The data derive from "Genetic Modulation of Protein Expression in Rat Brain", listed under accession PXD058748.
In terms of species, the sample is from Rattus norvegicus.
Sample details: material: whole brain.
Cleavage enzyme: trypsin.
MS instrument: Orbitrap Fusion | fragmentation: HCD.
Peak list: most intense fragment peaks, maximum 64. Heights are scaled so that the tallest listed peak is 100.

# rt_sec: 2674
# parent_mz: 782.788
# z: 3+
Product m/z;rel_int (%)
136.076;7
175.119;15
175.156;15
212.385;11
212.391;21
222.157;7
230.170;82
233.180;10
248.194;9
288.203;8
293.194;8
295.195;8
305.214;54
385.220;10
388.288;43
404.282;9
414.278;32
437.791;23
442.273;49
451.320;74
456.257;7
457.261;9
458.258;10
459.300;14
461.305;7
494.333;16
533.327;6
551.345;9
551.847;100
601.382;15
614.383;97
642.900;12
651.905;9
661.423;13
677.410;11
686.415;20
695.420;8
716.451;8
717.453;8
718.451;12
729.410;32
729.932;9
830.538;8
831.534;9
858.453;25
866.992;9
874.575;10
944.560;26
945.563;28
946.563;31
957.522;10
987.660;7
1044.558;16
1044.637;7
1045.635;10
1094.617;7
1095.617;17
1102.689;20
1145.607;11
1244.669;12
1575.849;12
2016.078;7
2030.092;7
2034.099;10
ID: [+304.2071]-HK[+304.2071]LDVTSVEDYK[+304.2071]
Confidence: 99%
Competing matches: none in contention
Explained intensity: 56%
Protein: T-complex protein 1 subunit epsilon (Cct5, Q68FQ0)
Protein's organism: Rattus norvegicus
Precursor neutral mass: 2345.342 Da
Stretches of unproven order: none
Peak annotations: b4++ = 551.847 | y2 = 614.383 | y1 = 451.320 | cleaved tag = 305.214 | b1 = 442.273 | y3 = 729.410 | a1 = 414.278 | y4 = 858.453 | b2++ = 437.791 | b4 = 1102.689 | b7-H2O++ = 686.415 | b3++ = 494.333 | y6 = 1044.558 | b5++ = 601.382 | K[+304.2071]LD internal = 661.423 | b6-H2O++ = 642.900 | y8 = 1244.669 | y7 = 1145.607 | y5 = 957.522 | b2 = 874.575 | b6++ = 651.905 | b10++ = 866.992 | b7++ = 695.420 | b3 = 987.660 | Imm-Y = 136.076